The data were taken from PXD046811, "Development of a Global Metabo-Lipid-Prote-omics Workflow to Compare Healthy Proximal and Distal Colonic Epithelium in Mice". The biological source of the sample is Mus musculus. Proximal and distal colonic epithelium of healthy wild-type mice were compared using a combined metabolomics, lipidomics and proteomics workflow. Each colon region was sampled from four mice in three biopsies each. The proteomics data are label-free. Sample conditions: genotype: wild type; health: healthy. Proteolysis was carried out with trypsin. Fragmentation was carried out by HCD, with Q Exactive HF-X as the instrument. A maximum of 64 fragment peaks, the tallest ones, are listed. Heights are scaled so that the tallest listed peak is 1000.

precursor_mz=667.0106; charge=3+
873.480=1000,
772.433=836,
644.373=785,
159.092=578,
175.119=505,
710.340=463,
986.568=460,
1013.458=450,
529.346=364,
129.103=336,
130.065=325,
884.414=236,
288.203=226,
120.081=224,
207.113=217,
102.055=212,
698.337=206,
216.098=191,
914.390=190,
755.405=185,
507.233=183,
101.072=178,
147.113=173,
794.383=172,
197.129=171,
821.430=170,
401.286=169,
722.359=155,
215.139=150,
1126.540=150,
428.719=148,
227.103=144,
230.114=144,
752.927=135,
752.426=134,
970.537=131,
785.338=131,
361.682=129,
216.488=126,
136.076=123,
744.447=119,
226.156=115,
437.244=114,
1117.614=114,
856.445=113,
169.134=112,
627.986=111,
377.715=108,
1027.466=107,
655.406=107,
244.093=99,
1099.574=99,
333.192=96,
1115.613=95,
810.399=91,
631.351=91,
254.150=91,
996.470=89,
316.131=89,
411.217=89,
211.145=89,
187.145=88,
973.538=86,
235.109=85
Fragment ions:
mz,ion
175.119,y(1) +R
288.203,y(2) +I
401.286,y(3) +L
529.346,y(4) +Q
644.373,y(5) +D
772.433,y(6) +Q
873.480,y(7) +T
437.244,y(7)++
986.568,y(8) +L
1115.613,y(9) +E
197.129,b(2) +VP
698.337,b(6)
884.414,b(7) +W
1013.458,b(8) +E
507.233,b(8)++
1126.540,b(9) +L
755.405,y(6)-NH3
377.715,y(6)-H2O++
169.134,a(2)
187.145,int(LT-CO)
215.139,int(LT)
216.098,int(QD-CO)
226.156,int(PK)
230.114,int(TQ)
244.093,int(QD)
316.131,int(EW)
101.072,imm Q
102.055,imm E
159.092,imm W
Peptide: VPKDEEWELTQDQLIR
Assignment confidence: high, 99%
Mods: none; Error: +2.1 ppm; Explained intensity: 61%; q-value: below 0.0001; Protein: Polypeptide N-acetylgalactosaminyltransferase 6 (Galnt6, Q8C7U7); Position in protein: 575-590; Order not shown by the fragments: V1-P2, K3-E6